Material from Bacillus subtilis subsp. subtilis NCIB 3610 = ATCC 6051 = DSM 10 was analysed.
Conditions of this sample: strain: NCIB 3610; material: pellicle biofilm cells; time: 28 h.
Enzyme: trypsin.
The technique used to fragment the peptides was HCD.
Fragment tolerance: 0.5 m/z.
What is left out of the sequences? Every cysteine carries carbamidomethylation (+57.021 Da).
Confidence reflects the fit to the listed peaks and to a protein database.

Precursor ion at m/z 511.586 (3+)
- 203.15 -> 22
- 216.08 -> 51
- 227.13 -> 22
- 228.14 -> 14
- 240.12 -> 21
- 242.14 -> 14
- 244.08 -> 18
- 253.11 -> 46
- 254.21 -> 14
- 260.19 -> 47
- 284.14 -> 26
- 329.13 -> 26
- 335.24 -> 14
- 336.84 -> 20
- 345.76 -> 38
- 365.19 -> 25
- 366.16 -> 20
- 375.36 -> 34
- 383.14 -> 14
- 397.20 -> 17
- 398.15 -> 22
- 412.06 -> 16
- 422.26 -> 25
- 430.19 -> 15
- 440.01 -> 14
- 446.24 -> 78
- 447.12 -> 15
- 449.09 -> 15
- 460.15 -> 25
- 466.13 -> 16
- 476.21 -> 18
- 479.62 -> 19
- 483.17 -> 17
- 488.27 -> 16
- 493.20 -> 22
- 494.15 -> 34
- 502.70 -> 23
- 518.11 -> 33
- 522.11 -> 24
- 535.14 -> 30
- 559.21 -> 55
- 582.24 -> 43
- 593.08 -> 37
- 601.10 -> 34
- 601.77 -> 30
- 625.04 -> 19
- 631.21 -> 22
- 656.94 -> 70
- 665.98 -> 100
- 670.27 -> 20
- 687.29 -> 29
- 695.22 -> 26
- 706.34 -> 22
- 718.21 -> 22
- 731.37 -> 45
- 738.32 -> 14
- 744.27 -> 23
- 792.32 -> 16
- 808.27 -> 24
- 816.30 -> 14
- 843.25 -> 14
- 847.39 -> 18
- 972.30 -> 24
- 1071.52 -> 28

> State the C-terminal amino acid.
Lysine (K).

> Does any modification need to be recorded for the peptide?
No, none to report.

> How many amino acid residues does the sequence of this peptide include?
It contains 13 residues.

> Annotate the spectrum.
260.19 -> y2 +IK, 430.19 -> y4 +AV, 706.34 -> y6 +IY, 422.26 -> y7 2+ +H, 479.62 -> y8 2+ +D, 601.10 -> y10 2+ +DQ, 665.98 -> y11 2+ +E, 731.37 -> y12 2+ +M, 203.15 -> b2 +AM, 345.76 -> b6 2+, 242.14 -> y2-H2O, 336.84 -> b6-H2O 2+

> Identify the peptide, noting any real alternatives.
AMEDQDHIYAVIK
Est. probability: 0.99